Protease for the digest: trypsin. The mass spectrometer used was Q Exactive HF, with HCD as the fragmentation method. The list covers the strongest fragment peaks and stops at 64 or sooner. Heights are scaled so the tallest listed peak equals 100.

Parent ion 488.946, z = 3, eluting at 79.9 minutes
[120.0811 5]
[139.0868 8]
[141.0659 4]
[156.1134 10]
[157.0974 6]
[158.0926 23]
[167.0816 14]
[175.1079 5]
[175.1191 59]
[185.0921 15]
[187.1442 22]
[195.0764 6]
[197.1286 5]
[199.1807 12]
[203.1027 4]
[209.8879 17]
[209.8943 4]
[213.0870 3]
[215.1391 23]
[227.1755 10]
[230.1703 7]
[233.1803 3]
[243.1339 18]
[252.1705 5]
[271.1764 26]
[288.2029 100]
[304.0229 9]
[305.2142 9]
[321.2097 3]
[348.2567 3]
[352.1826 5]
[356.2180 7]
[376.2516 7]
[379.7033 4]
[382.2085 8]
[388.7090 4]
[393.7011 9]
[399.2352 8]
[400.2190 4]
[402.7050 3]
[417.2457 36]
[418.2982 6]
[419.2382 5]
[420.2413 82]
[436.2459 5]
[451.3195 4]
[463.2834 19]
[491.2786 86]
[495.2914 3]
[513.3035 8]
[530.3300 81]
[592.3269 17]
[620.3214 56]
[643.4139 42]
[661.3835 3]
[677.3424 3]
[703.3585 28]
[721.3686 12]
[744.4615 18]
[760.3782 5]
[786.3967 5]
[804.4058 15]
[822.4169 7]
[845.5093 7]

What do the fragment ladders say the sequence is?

Precursor record: m/z 488.946 | charge 3+ | neutral mass 1463.816 Da.

Reading from the C-terminal end, the y series starts at water plus a proton (19.018):
y1 175.1191: +156.1013 = R
y2 288.2029: +113.0838 = L/I
y3 417.2457: +129.0428 = E
y4 530.3300: +113.0843 = L/I
y5 643.4139: +113.0839 = L/I
y6 744.4615: +101.0476 = T
y7 845.5093: +101.0478 = T
Delta (MH+ - last y): 619.31 = a gap, perhaps E + W, after taking off the terminal +304.21

b fragments, read from the N-terminus, starting with one proton (1.007):
b1 420.2413: +419.2340 = D with the terminal +304.21
b2 491.2786: +71.0373 = A
b3 620.3214: +129.0428 = E
b4 721.3686: +101.0472 = T
b5 822.4169: +101.0483 = T

The matching sequence is [+304.2071]-DAETTLLELR, which has a calculated mass of 1463.816 Da. Note that the steps do not separate L from I.

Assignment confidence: high
Assigned peaks:
m/z 158.0926: y1-NH3
m/z 175.1079: int(TT-CO)
m/z 175.1191: y1
m/z 185.0921: int(TT-H2O)
m/z 187.1442: int(TL-CO)
m/z 197.1286: int(TL-H2O)
m/z 199.1807: int(LL-CO)
m/z 203.1027: int(TT)
m/z 215.1391: int(TL)
m/z 227.1755: int(LL)
m/z 243.1339: int(LE)
m/z 271.1764: y2-NH3
m/z 288.2029: y2
m/z 305.2142: cleaved tag
m/z 356.2180: int(LLE)
m/z 399.2352: y3-H2O
m/z 400.2190: y3-NH3
m/z 417.2457: y3
m/z 420.2413: b1
m/z 463.2834: a2
m/z 491.2786: b2
m/z 513.3035: y4-NH3
m/z 530.3300: y4
m/z 592.3269: a3
m/z 620.3214: b3
m/z 643.4139: y5
m/z 703.3585: b4-H2O
m/z 721.3686: b4
m/z 744.4615: y6
m/z 804.4058: b5-H2O
m/z 822.4169: b5
m/z 845.5093: y7